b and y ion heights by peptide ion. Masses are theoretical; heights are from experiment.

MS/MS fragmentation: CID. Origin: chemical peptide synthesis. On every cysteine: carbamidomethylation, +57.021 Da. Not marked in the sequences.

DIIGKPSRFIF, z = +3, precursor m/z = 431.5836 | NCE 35
166.086 2 y1
229.118 39 b2
264.163 1 b5++
279.170 1 y2
312.689 1 b6++
342.202 5 b3
356.205 3 b7++
383.716 1 y6++
507.790 1 b9++
527.319 1 b5
532.816 100 y9++
564.332 4 b10++
582.340 1 y4
589.358 1 y10++
624.372 1 b6
669.372 1 y5
711.404 1 b7
766.425 4 y6
894.520 1 y7
951.541 1 y8

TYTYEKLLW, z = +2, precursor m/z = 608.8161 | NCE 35
205.097 57 y1
265.118 16 b2
280.184 2 y4++
318.181 12 y2
366.166 6 b3
426.237 4 y6++
431.265 3 y3
450.229 7 b7++
476.761 8 y7++
529.229 9 b4
558.292 10 y8++
559.360 13 y4
658.272 3 b5
688.403 9 y5
786.367 7 b6
851.466 13 y6
899.451 16 b7
952.514 52 y7
1012.535 100 b8
1115.577 1 y8

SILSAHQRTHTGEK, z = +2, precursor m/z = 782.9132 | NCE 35
276.155 1 y2
314.207 3 b3
333.177 12 y3
369.201 1 b7++
401.239 1 b4
434.225 21 y4
472.277 3 b5
547.279 5 y9++
566.305 5 b10++
571.283 9 y5
582.797 8 y10++
609.336 20 b6
616.828 14 b11++
626.313 25 y11++
645.339 10 b12++
672.331 13 y6
682.855 39 y12++
709.860 100 b13++
737.394 21 b7
739.397 4 y13++
828.432 26 y7
893.495 15 b8
956.491 20 y8
994.543 16 b9
1093.550 19 y9
1131.602 26 b10
1164.587 6 y10
1232.649 4 b11
1251.619 6 y11
1364.703 1 y12
1418.714 1 b13

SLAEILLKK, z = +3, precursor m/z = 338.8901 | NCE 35
138.108 1 y2++
147.113 1 y1
194.650 1 y3++
201.123 11 b2
251.192 1 y4++
272.160 1 b3
275.208 1 y2
307.734 1 y5++
372.255 1 y6++
388.292 1 y3
401.203 1 b4
407.773 100 y7++
464.315 3 y8++
501.376 1 y4
514.287 1 b5
614.460 1 y5
627.371 1 b6
740.455 1 b7
743.503 1 y6